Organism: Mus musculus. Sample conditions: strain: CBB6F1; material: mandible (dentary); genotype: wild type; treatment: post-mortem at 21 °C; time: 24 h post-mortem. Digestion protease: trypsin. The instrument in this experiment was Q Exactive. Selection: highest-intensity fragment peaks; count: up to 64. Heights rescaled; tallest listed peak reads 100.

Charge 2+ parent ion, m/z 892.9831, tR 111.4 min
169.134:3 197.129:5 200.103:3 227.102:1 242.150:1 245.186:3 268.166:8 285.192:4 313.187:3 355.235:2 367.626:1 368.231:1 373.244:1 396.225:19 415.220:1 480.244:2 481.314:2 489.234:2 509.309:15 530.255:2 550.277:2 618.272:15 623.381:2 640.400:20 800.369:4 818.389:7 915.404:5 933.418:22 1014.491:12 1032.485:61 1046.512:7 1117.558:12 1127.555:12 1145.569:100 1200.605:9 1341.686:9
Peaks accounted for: 245.186 (y2 +LL) | 373.244 (y3 +Q) | 640.400 (y6 +PVA) | 489.234 (b5) | 618.272 (b6 +E) | 818.389 (b8 +SL) | 933.418 (b9 +D) | 1032.485 (b10 +V) | 1145.569 (b11 +I) | 1341.686 (b13 +PV) | 355.235 (y3-H2O) | 623.381 (y6-NH3) | 800.369 (b8-H2O) | 915.404 (b9-H2O) | 1127.555 (b11-H2O) | 169.134 (int. PV-CO) | 197.129 (int. PV) | 200.103 (int. AQ) | 242.150 (int. QL) | 268.166 (int. PVA) | 313.187 (int. AQL) | 396.225 (int. PVAQ) | 415.220 (int. SLDV) | 509.309 (int. PVAQL)
Shortlist:
  SGESKESLDVIPVAQLL, very strong, 99%
Precursor mass error: -2.9 ppm | Cleavages seen: 9 of 16 | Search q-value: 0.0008 | From protein: Osteopontin (Spp1, P10923) | Residues: 180-196 | Protein's organism: Mus musculus | Neutral mass: 1783.952 Da | Cleavage: one end was not made by the enzyme | Residues whose order the peaks leave open: S1-K5, S7-L8, P12-V13